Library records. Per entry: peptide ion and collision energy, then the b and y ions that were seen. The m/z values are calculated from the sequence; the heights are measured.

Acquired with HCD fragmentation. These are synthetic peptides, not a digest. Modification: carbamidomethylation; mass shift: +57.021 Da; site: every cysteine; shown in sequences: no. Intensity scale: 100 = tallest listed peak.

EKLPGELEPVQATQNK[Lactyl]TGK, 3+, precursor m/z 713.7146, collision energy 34
147.113 36 y1
204.134 30 y2
258.145 25 b2
305.182 36 y3
371.229 86 b3
374.203 4 y6 2+
424.727 12 y7 2+
448.740 5 b8 2+
497.266 8 b9 2+
505.298 26 y4
610.830 13 b11 2+
619.341 51 y5
622.336 17 y11 2+
654.346 18 b6
747.400 30 y6
767.430 10 b7
848.447 70 y7
896.472 61 b8
919.484 100 y8
993.525 4 b9
1047.543 58 y9
1092.594 25 b10
1146.611 11 y10
1243.664 29 y11

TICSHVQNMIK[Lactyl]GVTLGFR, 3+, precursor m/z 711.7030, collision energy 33
175.119 18 y1
215.139 9 b2
322.187 3 y2
379.209 15 y3
475.277 7 y8 2+
492.293 10 y4
593.341 31 y5
692.409 15 y6
749.430 100 y7
836.454 2 y14 2+
949.547 90 y8
1062.631 16 y9
1193.671 3 y10
1307.714 3 y11
1435.773 4 y12

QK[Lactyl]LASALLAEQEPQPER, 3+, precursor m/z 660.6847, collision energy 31
175.119 86 y1
313.666 4 y5 2+
329.182 18 b2
401.214 44 y3
442.217 13 y7 2+
442.266 24 b3
449.274 13 b8 2+
484.792 2 b9 2+
513.303 5 b4
529.273 9 y4
542.257 8 y9 2+
600.335 2 b5
626.326 100 y5
671.372 14 b6
726.391 5 b13 2+
755.368 16 y6
784.456 29 b7
790.420 9 b14 2+
826.436 2 y15 2+
883.427 33 y7
897.540 4 b8
1012.469 18 y8
1083.506 16 y9
1097.620 3 b10
1354.721 2 b12

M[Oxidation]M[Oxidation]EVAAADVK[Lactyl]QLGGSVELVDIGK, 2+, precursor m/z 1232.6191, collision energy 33
147.113 30 y1
204.134 38 y2
295.078 96 b2
317.218 36 y3
424.121 100 b3
432.245 66 y4
523.189 57 b4
531.314 24 y5
644.398 26 y6
1073.584 28 y11

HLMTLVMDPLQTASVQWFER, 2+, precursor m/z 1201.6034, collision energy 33
175.119 18 y1
251.150 100 b2
382.191 14 b3
483.238 15 b4
596.323 12 b5
695.391 20 b6
941.458 10 b8
951.468 13 y7
1123.553 11 y9
1461.749 70 y12

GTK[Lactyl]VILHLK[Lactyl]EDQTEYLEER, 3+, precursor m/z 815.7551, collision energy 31
159.076 37 b2
175.119 47 y1
273.648 3 y4 2+
304.162 66 y2
355.179 4 y5 2+
359.193 83 b3
411.248 6 b7 2+
433.204 52 y3
458.261 28 b4
467.790 1 b8 2+
470.225 2 y7 2+
534.254 3 y8 2+
546.288 57 y4
567.848 13 b9 2+
571.345 14 b5
632.369 7 b10 2+
656.289 1 y10 2+
684.429 6 b6
689.882 9 b11 2+
709.352 100 y5
753.912 1 b12 2+
756.347 3 y11 2+
804.436 6 b13 2+
812.889 4 y12 2+
821.488 17 b7
838.394 84 y6
881.418 36 y13 2+
934.572 29 b8
937.960 14 y14 2+
939.442 91 y7
950.489 1 b15 2+
994.502 28 y15 2+
1007.031 1 b16 2+
1044.036 48 y16 2+
1067.500 24 y8
1071.552 1 b17 2+
1134.688 19 b9
1144.094 22 y17 2+
1182.527 33 y9
1263.731 7 b10
1311.570 43 y10
1378.758 17 b11
1506.816 2 b12
1511.686 29 y11
1607.864 1 b13
1624.770 16 y12
1761.829 1 y13
1874.913 1 y14

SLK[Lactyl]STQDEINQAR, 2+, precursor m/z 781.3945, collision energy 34
175.119 20 y1
201.123 10 b2
246.156 9 y2
374.215 6 y3
401.239 30 b3
488.258 18 y4
601.342 14 y5
681.336 2 y11 2+
730.384 19 y6
845.411 30 y7
973.470 23 y8
1074.517 43 y9
1074.531 43 b9
1161.549 100 y10
1361.666 16 y11

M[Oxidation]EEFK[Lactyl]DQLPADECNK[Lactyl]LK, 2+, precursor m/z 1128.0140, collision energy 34
147.113 13 y1
260.197 9 y2
277.085 62 b2
406.128 100 b3
460.313 16 y3
553.196 25 b4
574.356 22 y4
753.312 12 b5
868.339 17 b6
996.398 12 b7

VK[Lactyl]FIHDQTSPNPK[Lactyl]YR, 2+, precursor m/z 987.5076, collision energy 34
175.119 100 y1
300.192 88 b2
338.182 8 y2
447.260 63 b3
560.344 9 b4
635.351 26 y4
697.403 14 b5
707.839 44 y11 2+
749.394 6 y5
764.381 8 y12 2+
812.430 12 b6
837.915 18 y13 2+
846.447 46 y6
933.479 39 y7
937.973 12 y14 2+
940.489 9 b7
1034.526 45 y8
1128.568 8 b9
1162.585 64 y9
1277.612 95 y10
1339.664 8 b11
1414.671 84 y11
1527.755 21 y12
1674.823 15 y13

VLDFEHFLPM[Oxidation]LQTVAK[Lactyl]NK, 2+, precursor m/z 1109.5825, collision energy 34
147.113 11 y1
213.160 10 b2
261.156 55 y2
328.187 29 b3
461.272 41 y3
475.255 5 b4
532.309 56 y4
604.298 10 b5
623.302 4 b10 2+
631.377 21 y5
679.844 2 b11 2+
732.425 23 y6
741.357 69 b6
794.397 2 b13 2+
807.937 4 y13 2+
888.425 100 b7
945.993 2 y15 2+
1001.509 98 b8
1003.506 18 y16 2+
1120.603 3 y9
1217.656 40 y10
1245.597 8 b10
1330.740 12 y11
1358.681 7 b11
1477.808 7 y12
1486.740 5 b12
1587.788 3 b13
1614.867 4 y13
1686.856 4 b14
1757.893 6 b15

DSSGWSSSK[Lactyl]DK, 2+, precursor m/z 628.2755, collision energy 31
147.113 10 y1
203.066 21 b2
262.140 14 y2
290.098 3 b3
347.120 9 b4
362.180 1 y6 2+
462.256 8 y3
483.730 1 y8 2+
527.246 2 y9 2+
533.199 7 b5
549.288 15 y4
570.762 1 y10 2+
636.320 29 y5
707.263 1 b7
723.352 100 y6
794.295 1 b8
909.431 21 y7
966.453 28 y8
1053.485 14 y9

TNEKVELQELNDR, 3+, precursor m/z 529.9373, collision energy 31
175.119 57 y1
202.598 1 y3 2+
216.098 29 b2
259.140 9 y4 2+
286.656 1 b5 2+
290.146 9 y2
345.140 8 b3
351.177 7 b6 2+
387.691 1 y6 2+
404.189 42 y3
407.719 8 b7 2+
444.233 6 y7 2+
471.748 4 b8 2+
517.273 73 y4
572.304 9 b5
622.336 5 y10 2+
646.315 100 y5
686.857 8 y11 2+
701.346 35 b6
707.346 1 b12 2+
743.878 4 y12 2+
774.374 26 y6
814.430 15 b7
887.458 10 y7
942.489 3 b8
1016.501 16 y8
1071.532 2 b9
1115.569 5 y9

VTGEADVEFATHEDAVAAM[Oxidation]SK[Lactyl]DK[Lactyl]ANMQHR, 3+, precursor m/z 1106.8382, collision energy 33
175.119 94 y1
201.123 55 b2
258.145 20 b3
312.178 54 y2
343.164 13 y5 2+
440.236 39 y3
571.277 30 y4
573.251 23 b6
636.312 14 y9 2+
672.320 19 b7
679.828 21 y10 2+
685.320 78 y5
756.357 86 y6
956.473 94 y7
1071.500 100 y8
1257.575 22 b12
1259.576 24 y21 2+
1324.097 30 y22 2+
1358.648 75 y10
1505.683 21 y11
1576.721 24 y12
1647.758 24 y13

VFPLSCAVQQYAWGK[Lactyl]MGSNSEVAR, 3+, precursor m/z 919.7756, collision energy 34
175.119 31 y1
246.156 16 y2
247.144 11 b2
344.197 6 b3
345.224 9 y3
457.281 4 b4
474.267 7 y4
561.299 15 y5
575.780 5 y10 2+
604.290 3 y11 2+
675.342 11 y6
697.330 7 y12 2+
762.374 19 y7
819.396 100 y8
950.436 76 y9
1099.014 11 b19 2+
1150.552 22 y10
1207.574 70 y11
1393.653 33 y12
1464.690 18 y13